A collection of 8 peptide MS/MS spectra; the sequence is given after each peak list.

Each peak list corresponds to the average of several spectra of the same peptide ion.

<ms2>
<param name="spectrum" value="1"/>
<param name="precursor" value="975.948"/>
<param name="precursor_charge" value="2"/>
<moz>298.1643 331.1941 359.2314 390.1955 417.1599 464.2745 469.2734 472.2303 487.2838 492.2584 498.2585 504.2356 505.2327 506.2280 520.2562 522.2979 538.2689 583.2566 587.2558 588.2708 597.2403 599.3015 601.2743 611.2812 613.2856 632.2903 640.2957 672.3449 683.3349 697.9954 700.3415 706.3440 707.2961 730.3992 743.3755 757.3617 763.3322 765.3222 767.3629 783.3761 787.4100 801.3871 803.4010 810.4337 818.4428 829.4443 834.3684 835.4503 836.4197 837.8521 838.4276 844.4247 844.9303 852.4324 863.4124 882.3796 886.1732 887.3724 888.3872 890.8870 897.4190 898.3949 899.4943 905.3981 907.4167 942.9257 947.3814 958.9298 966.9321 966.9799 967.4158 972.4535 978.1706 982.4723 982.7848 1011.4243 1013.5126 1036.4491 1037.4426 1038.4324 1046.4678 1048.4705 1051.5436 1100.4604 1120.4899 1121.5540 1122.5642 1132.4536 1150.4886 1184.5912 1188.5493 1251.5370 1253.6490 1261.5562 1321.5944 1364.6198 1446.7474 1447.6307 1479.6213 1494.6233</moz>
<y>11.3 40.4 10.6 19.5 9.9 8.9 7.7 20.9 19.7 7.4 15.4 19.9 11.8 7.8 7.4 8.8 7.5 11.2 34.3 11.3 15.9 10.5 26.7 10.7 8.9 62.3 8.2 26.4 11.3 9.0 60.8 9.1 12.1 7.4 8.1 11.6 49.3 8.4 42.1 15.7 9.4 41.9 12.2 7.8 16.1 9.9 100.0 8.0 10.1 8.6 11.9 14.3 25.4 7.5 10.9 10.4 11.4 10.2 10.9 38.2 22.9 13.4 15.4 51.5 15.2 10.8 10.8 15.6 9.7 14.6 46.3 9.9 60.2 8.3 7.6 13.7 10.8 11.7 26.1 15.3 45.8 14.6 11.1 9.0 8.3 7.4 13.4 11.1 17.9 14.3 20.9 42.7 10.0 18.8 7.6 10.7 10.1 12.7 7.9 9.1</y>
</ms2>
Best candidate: AVTAEDLTNMAAMQNQDK - 99%
Chemical formula: C78H131N23O31S2; Calculated monoisotopic mass: 1949.8823 Da
Peaks accounted for: y3 = 390.1955 | y4 = 504.2356 | y5 = 632.2903 | y6 = 763.3322 | y7 = 834.3684 | y8 = 905.3981 | y9 = 1036.4491 | y10 = 1150.4886 | y11 = 1251.5370 | y12 = 1364.6198 | y13 = 1479.6213 | y16++ = 890.8870 | b5 = 472.2303 | b6 = 587.2558 | b7 = 700.3415 | b8 = 801.3871 | b10 = 1046.4678 | b12 = 1188.5493 | b14 = 1447.6307 | y8-H2O = 887.3724 | y8-NH3 = 888.3872 | y10-H2O = 1132.4536 | y16-NH3++ = 882.3796 | b8-H2O = 783.3761 | b9-H2O = 897.4190 | b9-NH3 = 898.3949 | b11-NH3 = 1100.4604 | a7 = 672.3449 | precursor-H2O++ = 966.9321 | precursor-NH3++ = 967.4158 | internal TAED = 417.1599 | y4 isotope = 505.2327 | y4 2nd isotope = 506.2280

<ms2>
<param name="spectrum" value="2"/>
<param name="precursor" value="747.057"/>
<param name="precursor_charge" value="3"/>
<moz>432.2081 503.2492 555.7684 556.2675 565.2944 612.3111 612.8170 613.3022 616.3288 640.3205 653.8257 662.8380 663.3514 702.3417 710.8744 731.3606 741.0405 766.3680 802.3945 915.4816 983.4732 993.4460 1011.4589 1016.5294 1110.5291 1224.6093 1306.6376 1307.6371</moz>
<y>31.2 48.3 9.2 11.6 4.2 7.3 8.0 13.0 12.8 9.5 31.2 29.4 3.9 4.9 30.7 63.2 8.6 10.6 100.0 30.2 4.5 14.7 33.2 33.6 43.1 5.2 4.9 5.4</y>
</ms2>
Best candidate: ADSEHLLSSAVLTIADLAGAER - 90%
Chemical formula: C95H159N27O35; Calculated monoisotopic mass: 2238.1492 Da
Peaks accounted for: y4 = 432.2081 | y5 = 503.2492 | y6 = 616.3288 | y7 = 731.3606 | y8 = 802.3945 | y9 = 915.4816 | y10 = 1016.5294 | y11++ = 565.2944 | b7 = 766.3680 | b10 = 1011.4589 | b11 = 1110.5291 | b11++ = 555.7684 | b12++ = 612.3111 | b13++ = 662.8380 | b10-H2O = 993.4460 | b13-H2O = 1306.6376 | b13-H2O++ = 653.8257 | a10 = 983.4732 | precursor-H2O+++ = 741.0405 | b11++ isotope = 556.2675 | b12++ isotope = 612.8170 | b13-H2O isotope = 1307.6371

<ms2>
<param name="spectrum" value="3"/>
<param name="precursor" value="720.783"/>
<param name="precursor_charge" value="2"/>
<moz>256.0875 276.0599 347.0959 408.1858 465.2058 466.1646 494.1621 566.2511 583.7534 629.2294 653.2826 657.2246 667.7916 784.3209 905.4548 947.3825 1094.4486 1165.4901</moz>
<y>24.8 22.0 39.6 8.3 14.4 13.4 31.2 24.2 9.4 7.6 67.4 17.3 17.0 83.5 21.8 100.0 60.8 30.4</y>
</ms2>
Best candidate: DC[Carbamidomethyl]AFYMSTGTC[Carbamidomethyl]K - 99%
Chemical formula: C59H89N15O21S3; Calculated monoisotopic mass: 1439.5520 Da
Peaks accounted for: y3 = 408.1858 | y4 = 465.2058 | y5 = 566.2511 | y6 = 653.2826 | y7 = 784.3209 | y8 = 947.3825 | y9 = 1094.4486 | y10 = 1165.4901 | b2 = 276.0599 | b3 = 347.0959 | b4 = 494.1621 | b5 = 657.2246 | a4 = 466.1646 | a5 = 629.2294

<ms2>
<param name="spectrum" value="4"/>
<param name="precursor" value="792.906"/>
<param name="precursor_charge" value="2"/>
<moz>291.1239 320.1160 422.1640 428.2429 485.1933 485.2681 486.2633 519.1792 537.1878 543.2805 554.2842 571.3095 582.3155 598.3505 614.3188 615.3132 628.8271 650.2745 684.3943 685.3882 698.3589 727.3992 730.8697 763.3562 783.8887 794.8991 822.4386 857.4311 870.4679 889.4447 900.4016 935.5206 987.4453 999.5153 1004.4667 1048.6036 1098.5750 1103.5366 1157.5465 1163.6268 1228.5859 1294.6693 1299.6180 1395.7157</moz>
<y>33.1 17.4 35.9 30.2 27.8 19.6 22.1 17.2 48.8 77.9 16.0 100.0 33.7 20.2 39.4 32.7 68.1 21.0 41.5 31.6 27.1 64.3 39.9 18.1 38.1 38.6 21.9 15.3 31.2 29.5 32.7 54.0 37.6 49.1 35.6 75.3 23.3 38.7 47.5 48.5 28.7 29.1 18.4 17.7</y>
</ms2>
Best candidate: ALTAAGISHIIDMTGN - 99%
Chemical formula: C67H113N19O23S; Calculated monoisotopic mass: 1583.7977 Da
Peaks accounted for: y3 = 291.1239 | y4 = 422.1640 | y5 = 537.1878 | y6 = 650.2745 | y7 = 763.3562 | y9 = 987.4453 | y11 = 1157.5465 | y12 = 1228.5859 | y13 = 1299.6180 | b5 = 428.2429 | b6 = 485.2681 | b7 = 598.3505 | b8 = 685.3882 | b9 = 822.4386 | b10 = 935.5206 | b11 = 1048.6036 | b12 = 1163.6268 | b12++ = 582.3155 | b13 = 1294.6693 | b14 = 1395.7157 | b14++ = 698.3589 | y5-H2O = 519.1792 | precursor-H2O++ = 783.8887

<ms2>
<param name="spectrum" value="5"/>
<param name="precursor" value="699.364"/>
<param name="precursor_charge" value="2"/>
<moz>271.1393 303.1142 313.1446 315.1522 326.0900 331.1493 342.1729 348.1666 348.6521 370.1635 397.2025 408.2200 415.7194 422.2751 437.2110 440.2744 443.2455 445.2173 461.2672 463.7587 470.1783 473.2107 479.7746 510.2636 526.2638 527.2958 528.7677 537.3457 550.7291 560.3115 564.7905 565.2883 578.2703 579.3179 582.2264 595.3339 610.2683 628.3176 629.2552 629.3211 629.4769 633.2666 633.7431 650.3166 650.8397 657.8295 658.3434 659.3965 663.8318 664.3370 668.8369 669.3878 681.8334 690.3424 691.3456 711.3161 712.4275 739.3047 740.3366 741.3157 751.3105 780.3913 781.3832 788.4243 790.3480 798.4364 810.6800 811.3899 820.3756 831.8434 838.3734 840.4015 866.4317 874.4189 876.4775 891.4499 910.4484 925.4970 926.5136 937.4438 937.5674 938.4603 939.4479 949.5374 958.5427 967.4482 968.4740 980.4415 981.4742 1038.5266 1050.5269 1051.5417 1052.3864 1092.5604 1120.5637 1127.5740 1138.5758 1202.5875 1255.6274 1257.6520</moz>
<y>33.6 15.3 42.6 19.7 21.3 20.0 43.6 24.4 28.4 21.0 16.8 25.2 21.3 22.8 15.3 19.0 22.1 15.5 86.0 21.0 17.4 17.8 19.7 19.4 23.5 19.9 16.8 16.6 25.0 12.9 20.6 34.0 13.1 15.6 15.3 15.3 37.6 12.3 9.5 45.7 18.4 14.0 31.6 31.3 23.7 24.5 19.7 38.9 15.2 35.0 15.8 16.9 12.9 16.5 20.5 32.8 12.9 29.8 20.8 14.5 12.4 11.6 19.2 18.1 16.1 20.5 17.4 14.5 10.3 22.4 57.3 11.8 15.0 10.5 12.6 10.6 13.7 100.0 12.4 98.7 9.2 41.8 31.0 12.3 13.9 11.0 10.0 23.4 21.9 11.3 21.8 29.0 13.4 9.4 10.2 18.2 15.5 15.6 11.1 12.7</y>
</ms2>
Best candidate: AAQAMHEVVLSNK - 99%
Chemical formula: C59H100N18O19S; Calculated monoisotopic mass: 1396.7133 Da
Peaks accounted for: y4 = 461.2672 | y6 = 659.3965 | y8 = 925.4970 | y9++ = 528.7677 | y10 = 1127.5740 | y11 = 1255.6274 | y11++ = 628.3176 | y12++ = 663.8318 | b3 = 271.1393 | b4 = 342.1729 | b5 = 473.2107 | b6 = 610.2683 | b7 = 739.3047 | b7++ = 370.1635 | b8 = 838.3734 | b9 = 937.4438 | b10 = 1050.5269 | y9-H2O = 1038.5266 | b8-H2O = 820.3756 | a5 = 445.2173 | a7 = 711.3161 | precursor-H2O++ = 690.3424 | y8 isotope = 926.5136 | b9 isotope = 938.4603 | b9 2nd isotope = 939.4479

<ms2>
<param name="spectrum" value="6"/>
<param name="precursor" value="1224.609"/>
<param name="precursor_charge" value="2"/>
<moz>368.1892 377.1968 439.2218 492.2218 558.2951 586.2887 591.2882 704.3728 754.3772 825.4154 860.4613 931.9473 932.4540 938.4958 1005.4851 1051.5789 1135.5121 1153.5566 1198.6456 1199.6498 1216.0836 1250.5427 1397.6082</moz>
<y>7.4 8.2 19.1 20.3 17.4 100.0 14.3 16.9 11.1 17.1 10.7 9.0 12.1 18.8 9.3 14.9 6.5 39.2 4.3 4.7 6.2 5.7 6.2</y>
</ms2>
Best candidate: AAPAGAFPAALLFDC[Carbamidomethyl]DGVLVDTEK - 99%
Chemical formula: C110H170N26O35S; Calculated monoisotopic mass: 2447.2043 Da
Peaks accounted for: y3 = 377.1968 | y4 = 492.2218 | y5 = 591.2882 | y6 = 704.3728 | y8 = 860.4613 | y10 = 1135.5121 | y11 = 1250.5427 | y12 = 1397.6082 | y17++ = 931.9473 | y18++ = 1005.4851 | y22++ = 1153.5566 | b5 = 368.1892 | b6 = 439.2218 | b7 = 586.2887 | b9 = 754.3772 | b10 = 825.4154 | b11 = 938.4958 | b12 = 1051.5789 | b13 = 1198.6456 | a7 = 558.2951 | precursor-NH3++ = 1216.0836 | y17++ isotope = 932.4540 | b13 isotope = 1199.6498

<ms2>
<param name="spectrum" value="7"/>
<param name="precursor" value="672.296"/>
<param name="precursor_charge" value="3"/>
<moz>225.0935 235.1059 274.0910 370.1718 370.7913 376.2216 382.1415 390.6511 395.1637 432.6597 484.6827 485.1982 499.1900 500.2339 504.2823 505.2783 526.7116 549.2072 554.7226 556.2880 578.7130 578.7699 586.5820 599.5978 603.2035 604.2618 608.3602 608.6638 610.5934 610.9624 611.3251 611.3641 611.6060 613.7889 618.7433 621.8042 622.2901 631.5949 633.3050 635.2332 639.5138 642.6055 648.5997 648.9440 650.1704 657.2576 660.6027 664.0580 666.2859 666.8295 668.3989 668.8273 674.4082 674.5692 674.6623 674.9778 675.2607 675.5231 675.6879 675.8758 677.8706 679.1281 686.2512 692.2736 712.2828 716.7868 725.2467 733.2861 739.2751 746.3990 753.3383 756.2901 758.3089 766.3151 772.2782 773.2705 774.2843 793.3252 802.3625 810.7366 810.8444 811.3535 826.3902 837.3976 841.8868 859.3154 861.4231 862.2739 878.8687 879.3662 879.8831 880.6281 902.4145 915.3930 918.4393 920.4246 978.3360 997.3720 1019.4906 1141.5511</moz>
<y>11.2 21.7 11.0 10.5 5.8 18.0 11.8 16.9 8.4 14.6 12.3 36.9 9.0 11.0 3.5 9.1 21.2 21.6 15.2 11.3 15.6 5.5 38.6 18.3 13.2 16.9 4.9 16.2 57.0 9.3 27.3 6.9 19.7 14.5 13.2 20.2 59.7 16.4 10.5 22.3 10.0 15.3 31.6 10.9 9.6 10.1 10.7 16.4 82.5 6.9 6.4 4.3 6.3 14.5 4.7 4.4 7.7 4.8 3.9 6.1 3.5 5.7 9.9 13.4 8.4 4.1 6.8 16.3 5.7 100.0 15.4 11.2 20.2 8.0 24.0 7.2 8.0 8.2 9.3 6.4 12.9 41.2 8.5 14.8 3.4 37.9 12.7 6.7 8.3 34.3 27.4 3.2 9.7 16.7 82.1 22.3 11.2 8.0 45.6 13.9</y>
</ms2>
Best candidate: ADAHDFDSHTGDLEEISR - 99%
Chemical formula: C83H123N25O34; Calculated monoisotopic mass: 2013.8664 Da; From protein: Photosystem I P700 chlorophyll a apoprotein A1 (psaA, P04966)
Peaks accounted for: y4 = 504.2823 | y5 = 633.3050 | y6 = 746.3990 | y7 = 861.4231 | y8 = 918.4393 | y9 = 1019.4906 | y10++ = 578.7699 | y11++ = 622.2901 | y13++ = 753.3383 | y14++ = 810.8444 | y15++ = 879.3662 | y15+++ = 586.5820 | y17+++ = 648.5997 | b4 = 395.1637 | b6 = 657.2576 | b7 = 772.2782 | b8 = 859.3154 | b10++ = 549.2072 | b12++ = 635.2332 | b14++ = 756.2901 | y11-NH3++ = 613.7889 | y14-NH3++ = 802.3625 | b9-H2O = 978.3360 | precursor-H2O+++ = 666.2859 | y17+++ isotope = 648.9440 | b7 isotope = 773.2705

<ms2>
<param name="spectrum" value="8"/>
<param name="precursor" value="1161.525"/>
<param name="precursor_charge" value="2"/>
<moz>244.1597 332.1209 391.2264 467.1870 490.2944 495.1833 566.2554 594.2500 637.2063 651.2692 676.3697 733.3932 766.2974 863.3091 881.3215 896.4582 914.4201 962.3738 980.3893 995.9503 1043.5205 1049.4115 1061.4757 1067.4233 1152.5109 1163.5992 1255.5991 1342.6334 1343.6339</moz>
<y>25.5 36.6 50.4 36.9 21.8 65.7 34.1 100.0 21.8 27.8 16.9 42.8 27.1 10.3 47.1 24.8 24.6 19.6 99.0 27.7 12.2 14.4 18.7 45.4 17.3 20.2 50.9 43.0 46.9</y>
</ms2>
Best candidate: AEMYVGDDVSPDFYGWVFPK - 99%
Chemical formula: C110H148N22O32S; Calculated monoisotopic mass: 2321.0351 Da
Peaks accounted for: y2 = 244.1597 | y3 = 391.2264 | y4 = 490.2944 | y5 = 676.3697 | y6 = 733.3932 | y7 = 896.4582 | y8 = 1043.5205 | y10 = 1255.5991 | y11 = 1342.6334 | y16++ = 914.4201 | y17++ = 995.9503 | y18++ = 1061.4757 | b3 = 332.1209 | b4 = 495.1833 | b5 = 594.2500 | b6 = 651.2692 | b7 = 766.2974 | b8 = 881.3215 | b9 = 980.3893 | b10 = 1067.4233 | b8-H2O = 863.3091 | b9-H2O = 962.3738 | b10-H2O = 1049.4115 | a4 = 467.1870 | a5 = 566.2554 | precursor-H2O++ = 1152.5109 | y11 isotope = 1343.6339

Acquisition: The sample under study is from Zea mays. Precursor fragmentation: CID.